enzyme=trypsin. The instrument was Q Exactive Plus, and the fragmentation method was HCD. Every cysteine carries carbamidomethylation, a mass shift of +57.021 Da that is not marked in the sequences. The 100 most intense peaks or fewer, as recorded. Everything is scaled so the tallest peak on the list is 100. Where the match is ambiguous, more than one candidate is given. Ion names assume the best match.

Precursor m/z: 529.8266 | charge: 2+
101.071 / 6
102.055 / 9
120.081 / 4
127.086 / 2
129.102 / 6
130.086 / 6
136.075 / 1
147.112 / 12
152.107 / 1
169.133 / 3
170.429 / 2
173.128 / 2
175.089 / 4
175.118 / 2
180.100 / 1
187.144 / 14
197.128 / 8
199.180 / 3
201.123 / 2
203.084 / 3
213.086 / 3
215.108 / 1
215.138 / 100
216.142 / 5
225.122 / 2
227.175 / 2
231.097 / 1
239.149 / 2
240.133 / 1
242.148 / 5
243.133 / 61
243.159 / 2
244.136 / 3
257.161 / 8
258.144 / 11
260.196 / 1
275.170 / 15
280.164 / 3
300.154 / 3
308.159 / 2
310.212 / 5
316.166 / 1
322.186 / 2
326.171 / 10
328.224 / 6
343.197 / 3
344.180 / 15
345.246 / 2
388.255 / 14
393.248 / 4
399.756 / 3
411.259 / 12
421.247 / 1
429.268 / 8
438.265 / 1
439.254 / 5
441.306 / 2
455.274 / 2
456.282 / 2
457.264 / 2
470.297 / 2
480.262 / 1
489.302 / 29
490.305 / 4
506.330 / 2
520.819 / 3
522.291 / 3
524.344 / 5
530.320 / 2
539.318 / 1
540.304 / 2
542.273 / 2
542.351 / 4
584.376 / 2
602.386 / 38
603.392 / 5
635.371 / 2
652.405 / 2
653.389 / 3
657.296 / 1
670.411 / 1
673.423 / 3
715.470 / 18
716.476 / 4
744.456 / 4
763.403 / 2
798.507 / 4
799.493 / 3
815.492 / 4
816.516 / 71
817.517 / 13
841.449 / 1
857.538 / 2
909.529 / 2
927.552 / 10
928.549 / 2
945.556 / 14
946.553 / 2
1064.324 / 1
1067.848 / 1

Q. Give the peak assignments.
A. 147.112 -> y1, 275.170 -> y2, 388.255 -> y3, 489.302 -> y4, 602.386 -> y5, 715.470 -> y6, 816.516 -> y7, 945.556 -> y8, 243.133 -> b2, 344.180 -> b3, 457.264 -> b4, 129.102 -> y1-H2O, 130.086 -> y1-NH3, 257.161 -> y2-H2O, 258.144 -> y2-NH3, 584.376 -> y5-H2O, 798.507 -> y7-H2O, 799.493 -> y7-NH3, 399.756 -> y7-H2O++, 927.552 -> y8-H2O, 225.122 -> b2-H2O, 326.171 -> b3-H2O, 439.254 -> b4-H2O, 653.389 -> b6-H2O, 215.138 -> a2, 429.268 -> a4, 520.819 -> parent-H2O++, 199.180 -> internal LL-CO, 213.086 -> internal ET-H2O, 227.175 -> internal LL, 231.097 -> internal ET, 242.148 -> internal LQ, 310.212 -> internal TLL-H2O, 328.224 -> internal TLL, 343.197 -> internal TLQ, 441.306 -> internal LLTL, 456.282 -> internal LTLQ, 101.071 -> immonium Q, 102.055 -> immonium E, 216.142 -> a2 iso1, 244.136 -> b2 iso1, 490.305 -> y4 iso1, 603.392 -> y5 iso1, 716.476 -> y6 iso1, 817.517 -> y7 iso1, 928.549 -> y8-H2O iso1, 946.553 -> y8 iso1

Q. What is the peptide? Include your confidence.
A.
#1 LETLLTLQK (0.99)

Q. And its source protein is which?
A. Uncharacterized protein (AXG93_1231s1150, A0A176VRQ0), residues 196 to 204; the same sequence is also encoded elsewhere (other genes: 1).

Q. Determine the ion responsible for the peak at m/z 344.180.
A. m/z 344.180 is b3: the first 3 residues (LET), charge 1+.

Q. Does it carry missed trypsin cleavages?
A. Count: 0.

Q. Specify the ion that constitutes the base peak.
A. The ion a2 gives the peak at m/z 215.138; it corresponds to the first 2 residues (LE), charge 1+, minus CO.